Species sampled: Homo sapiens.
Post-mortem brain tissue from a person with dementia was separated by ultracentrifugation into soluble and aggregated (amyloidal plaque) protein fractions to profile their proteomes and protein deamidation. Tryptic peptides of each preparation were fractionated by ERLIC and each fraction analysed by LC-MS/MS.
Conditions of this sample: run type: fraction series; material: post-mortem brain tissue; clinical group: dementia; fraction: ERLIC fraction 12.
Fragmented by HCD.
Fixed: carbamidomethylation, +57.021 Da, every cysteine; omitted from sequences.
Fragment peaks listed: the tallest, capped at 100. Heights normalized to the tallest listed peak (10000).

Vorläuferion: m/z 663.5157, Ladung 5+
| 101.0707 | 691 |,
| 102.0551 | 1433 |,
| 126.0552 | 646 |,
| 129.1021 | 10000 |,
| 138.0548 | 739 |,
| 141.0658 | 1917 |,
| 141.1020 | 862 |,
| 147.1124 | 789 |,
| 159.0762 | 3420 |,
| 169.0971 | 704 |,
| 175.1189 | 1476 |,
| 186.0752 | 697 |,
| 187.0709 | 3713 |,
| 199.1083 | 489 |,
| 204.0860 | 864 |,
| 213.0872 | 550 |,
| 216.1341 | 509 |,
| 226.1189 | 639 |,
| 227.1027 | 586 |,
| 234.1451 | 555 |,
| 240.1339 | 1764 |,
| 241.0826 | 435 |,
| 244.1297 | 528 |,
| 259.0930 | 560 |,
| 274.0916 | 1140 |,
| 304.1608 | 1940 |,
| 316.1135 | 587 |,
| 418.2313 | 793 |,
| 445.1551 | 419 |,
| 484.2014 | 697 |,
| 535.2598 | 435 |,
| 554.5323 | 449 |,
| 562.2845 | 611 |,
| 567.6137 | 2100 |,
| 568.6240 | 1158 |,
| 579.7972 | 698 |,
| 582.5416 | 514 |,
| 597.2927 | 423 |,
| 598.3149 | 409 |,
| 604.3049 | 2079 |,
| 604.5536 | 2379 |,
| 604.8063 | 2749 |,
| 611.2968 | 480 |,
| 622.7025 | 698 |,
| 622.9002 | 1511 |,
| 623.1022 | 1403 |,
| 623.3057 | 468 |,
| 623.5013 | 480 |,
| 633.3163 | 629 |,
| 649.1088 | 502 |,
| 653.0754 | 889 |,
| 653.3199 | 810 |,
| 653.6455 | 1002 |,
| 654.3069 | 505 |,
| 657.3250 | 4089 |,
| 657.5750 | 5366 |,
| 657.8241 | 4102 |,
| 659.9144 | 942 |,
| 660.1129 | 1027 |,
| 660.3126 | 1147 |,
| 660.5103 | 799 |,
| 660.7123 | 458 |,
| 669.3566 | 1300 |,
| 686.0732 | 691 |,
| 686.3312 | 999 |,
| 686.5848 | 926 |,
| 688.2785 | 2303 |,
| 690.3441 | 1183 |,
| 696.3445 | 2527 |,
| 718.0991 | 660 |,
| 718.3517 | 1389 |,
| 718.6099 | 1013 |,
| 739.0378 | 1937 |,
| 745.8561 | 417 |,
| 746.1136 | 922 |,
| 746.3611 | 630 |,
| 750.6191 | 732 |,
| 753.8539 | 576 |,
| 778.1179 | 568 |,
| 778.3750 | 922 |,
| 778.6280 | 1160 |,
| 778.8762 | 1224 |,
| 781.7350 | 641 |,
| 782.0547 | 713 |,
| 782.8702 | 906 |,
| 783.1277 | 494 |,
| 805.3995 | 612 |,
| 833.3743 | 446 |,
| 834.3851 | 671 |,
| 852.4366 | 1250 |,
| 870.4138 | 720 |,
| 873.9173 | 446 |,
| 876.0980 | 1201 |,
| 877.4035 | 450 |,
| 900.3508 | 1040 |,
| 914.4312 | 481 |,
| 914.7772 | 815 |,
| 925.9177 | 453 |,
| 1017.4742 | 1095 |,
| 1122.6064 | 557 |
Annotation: 175.1189 [y1 +R]; 304.1608 [y2 +E]; 579.7972 [y9²⁺]; 567.6137 [y13³⁺]; 653.6455 [y15³⁺ +EE]; 696.3445 [y16³⁺ +K]; 739.0378 [y17³⁺ +K]; 805.3995 [y19³⁺ +AQ]; 876.0980 [y21³⁺ +PD]; 914.4312 [y22³⁺ +D]; 187.0709 [b2 +GE]; 316.1135 [b3 +E]; 445.1551 [b4 +E]; 688.2785 [b6 +KD]; 900.3508 [b8 +PD]; 159.0762 [a2]; 659.9144 [prec-H2O⁵⁺]; 660.1129 [prec-NH3⁵⁺]; 101.0707 [Imm-Q]; 102.0551 [Imm-E]; 660.3126 [prec-NH3⁵⁺+i]; 660.5103 [prec-NH3⁵⁺+2i]; 660.7123 [prec-NH3⁵⁺+3i]
ID: GEEEKDPDAQKKEEERQEALRQQEEER
Confidence: 99%
Formula: C133H217N43O56
Calculated monoisotopic mass: 3312.5454 Da
Precursor mass error: -1.0 ppm
Species: Homo sapiens
Neutral mass: 3312.542 Da
Order not shown by the fragments: G1-E2, P7-D8, A9-Q10, E15-E18, A19-E25